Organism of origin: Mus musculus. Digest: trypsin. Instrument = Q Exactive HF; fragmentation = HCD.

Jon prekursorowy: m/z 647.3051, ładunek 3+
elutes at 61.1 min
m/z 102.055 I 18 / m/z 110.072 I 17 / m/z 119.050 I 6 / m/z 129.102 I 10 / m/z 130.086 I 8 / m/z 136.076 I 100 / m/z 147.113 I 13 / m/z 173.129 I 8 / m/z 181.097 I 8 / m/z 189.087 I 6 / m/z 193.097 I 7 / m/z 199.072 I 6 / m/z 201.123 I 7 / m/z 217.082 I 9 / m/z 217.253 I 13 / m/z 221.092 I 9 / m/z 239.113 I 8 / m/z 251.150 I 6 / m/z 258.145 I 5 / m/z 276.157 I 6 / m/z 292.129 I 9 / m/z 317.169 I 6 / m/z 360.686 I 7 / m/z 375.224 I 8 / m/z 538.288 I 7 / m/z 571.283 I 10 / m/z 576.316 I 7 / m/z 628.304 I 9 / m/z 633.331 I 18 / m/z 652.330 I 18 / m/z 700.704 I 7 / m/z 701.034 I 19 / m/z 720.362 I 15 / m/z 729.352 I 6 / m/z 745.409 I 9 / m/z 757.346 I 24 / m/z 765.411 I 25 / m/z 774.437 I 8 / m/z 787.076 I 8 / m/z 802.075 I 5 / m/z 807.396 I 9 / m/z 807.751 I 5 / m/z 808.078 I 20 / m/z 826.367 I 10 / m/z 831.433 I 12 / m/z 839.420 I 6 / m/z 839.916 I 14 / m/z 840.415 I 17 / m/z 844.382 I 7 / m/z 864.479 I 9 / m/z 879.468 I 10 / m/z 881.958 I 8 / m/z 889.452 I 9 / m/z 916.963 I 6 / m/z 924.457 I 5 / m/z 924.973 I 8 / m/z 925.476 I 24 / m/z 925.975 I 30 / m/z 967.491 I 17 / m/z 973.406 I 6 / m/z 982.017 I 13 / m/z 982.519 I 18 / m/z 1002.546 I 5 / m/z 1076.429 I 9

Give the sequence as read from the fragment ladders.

Precursor m/z = 647.3051, charge = 3+, neutral mass = 1938.893 Da.

The y ions, taken from the C-terminus, build up from water plus a proton (19.018):
y1 147.113: +128.095 = K
y2 276.157: +129.044 = E
y3 375.224: +99.067 = V
y4 538.288: +163.064 = Y
y5 652.330: +114.042 = N
y6 765.411: +113.081 = L/I
y7 864.479: +99.068 = V
y8 967.491: +103.012 = C
Whole peptide (MH+) minus the last y ion: 972.41 = residues not identified by this step

Reading from the N-terminal end, the b series starts at a proton (1.007):
b ion 571.283: +570.276 = residues not identified by this step
b ion 628.304: +57.021 = G
b ion 757.346: +129.042 = E
b ion 844.382: +87.036 = S
b ion 1076.429: +232.047 = maybe C + E; order not shown

Given the precursor mass, the b ion at 844.382 and the y ion at 967.491 break bonds that are 129.04 apart: E

Sequence with mass gaps: [570.276]GESECVLNYVEK. Mass does not tell L from I, so L stands for either.

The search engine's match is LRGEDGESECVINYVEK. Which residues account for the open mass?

LRGED accounts for the 570.276 gap (calc. 570.276).
Its calculated mass is 1938.899 Da, and the precursor gives 1938.893.

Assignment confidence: secure, 99%
Peak identities: 102.055: E immonium, 129.102: y1-H2O, 130.086: y1-NH3, 136.076: Y immonium, 147.113: y1, 258.145: y2-H2O, 276.157: y2, 375.224: y3, 538.288: y4, 571.283: b5, 628.304: b6, 652.330: y5, 729.352: a7, 757.346: b7, 765.411: y6, 826.367: b8-H2O, 844.382: b8, 864.479: y7, 967.491: y8, 1076.429: b10